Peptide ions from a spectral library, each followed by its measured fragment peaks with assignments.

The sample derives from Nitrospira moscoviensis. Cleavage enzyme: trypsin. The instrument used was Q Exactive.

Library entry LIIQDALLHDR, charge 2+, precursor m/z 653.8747
#1 [101.07 13] = imm Q
#2 [102.05 11]
#3 [104.05 6]
#4 [110.07 15] = imm H
#5 [112.09 8] = imm R-NH3
#6 [120.08 9]
#7 [129.10 24]
#8 [131.12 8]
#9 [136.08 9]
#10 [136.94 5]
#11 [147.11 6]
#12 [153.60 7]
#13 [166.06 5]
#14 [175.12 43] = y1
#15 [182.57 6]
#16 [183.23 5]
#17 [199.18 100] = a2
#18 [199.20 8]
#19 [202.95 4]
#20 [209.06 7]
#21 [226.08 6]
#22 [227.17 58] = b2
#23 [238.08 5]
#24 [242.15 15] = internal IQ
#25 [244.09 12] = internal QD
#26 [251.15 18] = internal LH
#27 [253.82 6]
#28 [288.20 14]
#29 [290.15 9] = y2
#30 [300.15 7] = internal DAL
#31 [301.04 6]
#32 [313.11 6]
#33 [337.32 6]
#34 [350.22 24]
#35 [357.17 7] = internal IQD
#36 [362.71 7] = y6++
#37 [396.25 6]
#38 [427.20 18] = y3
#39 [475.24 10] = y8-H2O++
#40 [475.74 10] = y8-NH3++
#41 [523.27 8]
#42 [540.29 15] = y4
#43 [724.40 37] = y6
#44 [836.18 9]
#45 [839.43 38] = y7
#46 [872.49 6]
#47 [912.41 8]
#48 [950.46 11] = y8-NH3
#49 [967.48 30] = y8
#50 [1080.57 35] = y9
#51 [1094.14 6]
ID confidence: 99%

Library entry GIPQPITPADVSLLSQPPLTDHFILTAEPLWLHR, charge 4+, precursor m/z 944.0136
#1 [284.12 23] = internal PAD
#2 [312.19 11] = internal PIT
#3 [383.19 7] = internal PADV
#4 [396.22 5] = b4
#5 [404.70 7]
#6 [410.71 7]
#7 [425.26 9] = y3
#8 [436.25 13] = internal IPQP
#9 [452.21 9]
#10 [460.25 7]
#11 [494.76 21]
#12 [503.76 7]
#13 [519.29 6]
#14 [524.27 20] = internal PPLTD
#15 [537.30 20] = internal PQPIT
#16 [551.30 11]
#17 [559.30 5]
#18 [565.29 4]
#19 [595.31 7] = internal PITPAD
#20 [611.34 8] = y4
#21 [661.33 8] = internal PPLTDH
#22 [694.37 6]
#23 [696.39 5]
#24 [696.86 5]
#25 [697.38 5]
#26 [705.39 5]
#27 [707.41 6] = b7
#28 [763.39 5]
#29 [781.40 5]
#30 [783.42 4]
#31 [808.40 11]
#32 [820.42 16]
#33 [821.48 44] = y6
#34 [894.49 5]
#35 [919.48 7]
#36 [921.48 9]
#37 [950.51 11] = y7
#38 [988.51 22]
#39 [1006.51 9]
#40 [1021.55 13] = y8
#41 [1030.05 12] = y17++
#42 [1034.56 5]
#43 [1069.58 11] = y18-H2O++
#44 [1071.06 4]
#45 [1078.58 100] = y18++
#46 [1119.60 8]
#47 [1122.60 24] = y9
#48 [1134.10 13] = y19-NH3++
#49 [1158.61 6] = b12-H2O
#50 [1159.60 9] = b12-NH3
#51 [1176.62 7] = b12
#52 [1186.13 6] = y20++
#53 [1186.63 13] = y20++ M+1
#54 [1233.65 9] = y21-H2O++
#55 [1235.68 24] = y10
#56 [1242.65 5] = y21++
#57 [1243.17 6]
#58 [1289.69 5] = b13
#59 [1335.69 9]
#60 [1348.77 15] = y11
#61 [1392.73 9]
#62 [1495.83 11] = y12
#63 [1497.81 4]
#64 [1632.90 14] = y13
ID confidence: 99%

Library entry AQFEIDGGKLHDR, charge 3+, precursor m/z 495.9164
#1 [104.05 18]
#2 [110.07 46] = imm H
#3 [115.06 11]
#4 [115.09 36]
#5 [117.58 12]
#6 [120.08 96] = imm F
#7 [121.88 13]
#8 [129.10 100]
#9 [130.09 23]
#10 [133.19 11]
#11 [136.08 84]
#12 [140.65 13]
#13 [141.10 11]
#14 [143.08 25]
#15 [147.11 34]
#16 [153.58 14]
#17 [156.74 13]
#18 [157.13 35]
#19 [159.08 20]
#20 [166.05 18]
#21 [169.06 12]
#22 [175.12 65] = y1
#23 [176.07 12]
#24 [183.08 27] = b2-NH3
#25 [183.11 14]
#26 [185.13 22]
#27 [200.10 38] = b2
#28 [213.93 13]
#29 [215.14 18]
#30 [238.42 14]
#31 [249.12 30]
#32 [256.13 24]
#33 [277.12 26]
#34 [288.64 14]
#35 [301.02 16]
#36 [307.11 14]
#37 [310.17 28]
#38 [387.09 42]
#39 [391.71 35] = y7++
#40 [403.65 13]
#41 [427.20 18] = y3
#42 [430.20 16]
#43 [449.23 33] = y8++
#44 [477.24 17]
#45 [505.77 15] = y9++
#46 [540.28 29] = y4
#47 [561.28 20] = y10-H2O++
#48 [604.34 40]
#49 [638.30 20]
#50 [643.82 16] = y11++
#51 [689.18 13]
#52 [694.01 12]
#53 [711.38 17]
#54 [717.43 23]
#55 [782.42 25] = y7
#56 [827.39 19]
#57 [835.35 12]
#58 [836.20 16]
#59 [897.44 19] = y8
#60 [1010.54 18] = y9
#61 [1011.52 14]
#62 [1051.86 14]
#63 [1279.17 14]
ID confidence: 99%